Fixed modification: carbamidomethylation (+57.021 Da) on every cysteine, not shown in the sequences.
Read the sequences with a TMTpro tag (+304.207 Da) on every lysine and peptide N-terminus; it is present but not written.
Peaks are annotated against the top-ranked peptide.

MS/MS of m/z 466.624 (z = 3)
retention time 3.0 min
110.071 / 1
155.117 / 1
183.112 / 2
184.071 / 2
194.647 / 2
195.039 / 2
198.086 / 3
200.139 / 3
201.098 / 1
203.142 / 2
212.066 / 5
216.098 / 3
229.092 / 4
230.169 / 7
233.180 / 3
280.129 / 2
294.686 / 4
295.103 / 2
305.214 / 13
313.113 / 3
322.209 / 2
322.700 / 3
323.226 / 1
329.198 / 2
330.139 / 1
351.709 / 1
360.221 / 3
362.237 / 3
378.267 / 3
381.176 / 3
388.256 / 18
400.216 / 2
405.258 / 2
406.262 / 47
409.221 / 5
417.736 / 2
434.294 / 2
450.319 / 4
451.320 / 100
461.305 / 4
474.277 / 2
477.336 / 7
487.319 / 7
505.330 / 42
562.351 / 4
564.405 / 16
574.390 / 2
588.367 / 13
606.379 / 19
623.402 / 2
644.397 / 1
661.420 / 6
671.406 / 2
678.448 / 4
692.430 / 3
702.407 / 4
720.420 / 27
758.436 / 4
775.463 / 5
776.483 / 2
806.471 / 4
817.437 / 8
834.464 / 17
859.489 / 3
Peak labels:
y1 +K	451.320
y2 +L	564.405
y3 +N	678.448
b1 +T	406.262
b2 +V	505.330
b3 +T	606.379
b4 +N	720.420
b5 +N	834.464
y1-NH3	434.294
y3-NH3	661.420
y4-NH3	775.463
b2-H2O	487.319
b3-H2O	588.367
b4-H2O	702.407
b5-NH3	817.437
a1	378.267
a2	477.336
a4	692.430
a5	806.471
internal-TN-H2O	198.086
internal-NN-CO	201.098
internal-TN	216.098
internal-NN	229.092
internal-TNN	330.139
cleaved tag	305.214
Call: TVTNNLK
How sure: 99%
Lower-ranked matches: none close
Mods: only the fixed ones | Elemental formula: C49[13C]14H110N12[15N]4O18 | Cleavages seen: 6 of 6 | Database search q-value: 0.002 | Protein: Tropomyosin alpha-1 chain (TPM1, P09493) | Position in protein: 199-205 | Species: Homo sapiens

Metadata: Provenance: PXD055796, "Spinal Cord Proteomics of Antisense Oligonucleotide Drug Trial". Sample organism: Homo sapiens. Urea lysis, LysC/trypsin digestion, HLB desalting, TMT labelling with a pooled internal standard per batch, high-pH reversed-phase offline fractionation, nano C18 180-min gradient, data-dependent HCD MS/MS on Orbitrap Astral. Conditions of this sample: run type: fraction series; material: spinal cord tissue; extract: high-pH reversed-phase peptide fraction; fraction: 05. The sample was digested using trypsin. The instrument in this experiment was Orbitrap Astral; ions were fragmented by HCD.